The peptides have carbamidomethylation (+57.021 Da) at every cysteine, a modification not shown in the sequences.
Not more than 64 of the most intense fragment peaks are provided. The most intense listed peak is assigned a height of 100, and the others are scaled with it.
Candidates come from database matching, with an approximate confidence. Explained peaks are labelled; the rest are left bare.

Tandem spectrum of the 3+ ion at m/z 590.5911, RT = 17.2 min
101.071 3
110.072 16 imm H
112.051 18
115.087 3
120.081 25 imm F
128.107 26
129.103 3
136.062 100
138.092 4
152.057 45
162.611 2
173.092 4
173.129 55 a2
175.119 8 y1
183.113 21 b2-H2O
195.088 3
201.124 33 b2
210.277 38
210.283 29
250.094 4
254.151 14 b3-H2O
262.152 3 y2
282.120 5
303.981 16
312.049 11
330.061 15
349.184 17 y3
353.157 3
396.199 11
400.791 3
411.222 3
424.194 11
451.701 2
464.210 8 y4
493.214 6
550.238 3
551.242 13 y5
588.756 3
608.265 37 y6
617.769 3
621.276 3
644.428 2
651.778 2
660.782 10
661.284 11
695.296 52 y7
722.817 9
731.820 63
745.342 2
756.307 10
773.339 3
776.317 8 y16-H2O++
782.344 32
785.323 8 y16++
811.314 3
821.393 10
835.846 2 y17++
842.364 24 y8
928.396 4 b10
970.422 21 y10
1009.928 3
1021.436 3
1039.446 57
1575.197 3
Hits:
* VTAASGH[+15.9949]CGAFSGSDSSR | 70%
* another sequence or form | 30%
Precursor neutral mass: 1768.751 Da

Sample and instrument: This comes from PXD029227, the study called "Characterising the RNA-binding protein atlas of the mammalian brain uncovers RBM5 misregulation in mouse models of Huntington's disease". The material is from Mus musculus. Digestion was done with trypsin. The fragmentation method was HCD.